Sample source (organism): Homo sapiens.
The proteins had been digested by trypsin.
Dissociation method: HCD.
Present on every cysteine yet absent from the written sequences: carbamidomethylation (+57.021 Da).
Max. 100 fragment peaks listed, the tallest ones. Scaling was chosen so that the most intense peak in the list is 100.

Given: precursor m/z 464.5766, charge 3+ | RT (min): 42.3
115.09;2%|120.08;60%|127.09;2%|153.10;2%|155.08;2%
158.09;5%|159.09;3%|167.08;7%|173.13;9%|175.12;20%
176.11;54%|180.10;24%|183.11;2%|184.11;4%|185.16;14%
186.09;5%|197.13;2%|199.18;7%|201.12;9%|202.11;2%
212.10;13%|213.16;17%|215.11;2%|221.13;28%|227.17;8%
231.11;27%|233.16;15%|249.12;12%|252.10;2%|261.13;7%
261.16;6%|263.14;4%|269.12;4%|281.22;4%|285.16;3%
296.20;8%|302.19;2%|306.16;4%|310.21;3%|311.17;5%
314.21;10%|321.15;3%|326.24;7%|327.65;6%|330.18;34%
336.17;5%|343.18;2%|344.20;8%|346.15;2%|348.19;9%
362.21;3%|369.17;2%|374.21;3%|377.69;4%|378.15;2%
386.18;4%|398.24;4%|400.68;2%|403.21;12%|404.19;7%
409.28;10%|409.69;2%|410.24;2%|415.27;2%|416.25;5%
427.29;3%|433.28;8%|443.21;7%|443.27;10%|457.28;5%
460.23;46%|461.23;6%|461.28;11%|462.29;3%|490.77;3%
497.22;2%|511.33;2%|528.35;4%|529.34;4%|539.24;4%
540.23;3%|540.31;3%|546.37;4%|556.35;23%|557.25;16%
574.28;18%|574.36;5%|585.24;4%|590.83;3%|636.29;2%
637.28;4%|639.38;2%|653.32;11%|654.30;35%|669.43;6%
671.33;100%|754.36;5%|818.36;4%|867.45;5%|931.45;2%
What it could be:
- FTVLLM[Oxidation]PNGPMR (0.99)
Mods: oxidation on M6 | Elemental formula: C62H102N16O16S2 | Bond coverage: 10 of 11 | Organism: Homo sapiens | Precursor neutral mass: 1390.708 Da
Peak labels: 120.08 immonium F | 127.09 int. GP-CO | 155.08 int. GP | 158.09 y1-NH3 | 173.13 int. TV-CO | 175.12 y1 | 183.11 int. TV-H2O | 184.11 int. PN-CO | 185.16 int. VL-CO | 199.18 int. LL-CO | 201.12 int. TV | 202.11 y3^2+ | 212.10 int. PN | 213.16 int. VL | 221.13 a2 | 227.17 int. LL | 231.11 b2-H2O | 249.12 b2 | 261.13 int. LM[Oxidation] | 269.12 int. PNG | 296.20 int. TVL-H2O | 306.16 y2 | 314.21 int. TVL | 326.24 int. VLL | 327.65 y6-NH3^2+ | 330.18 b3-H2O | 336.17 y6^2+ | 348.19 b3 | 377.69 y7-CH4SO^2+ | 386.18 y3-NH3 | 403.21 y3 | 409.69 y7^2+ | 427.29 int. TVLL | 433.28 a4 | 443.21 y4-NH3 | 443.27 b4-H2O | 460.23 y4 | 461.28 b4 | 497.22 int. PNGPM | 546.37 a5 | 556.35 b5-H2O | 557.25 y5-NH3 | 574.28 y5 | 574.36 b5 | 654.30 y6-NH3 | 671.33 y6 | 754.36 y7-CH4SO | 818.36 y7 | 867.45 y8-CH4SO | 931.45 y8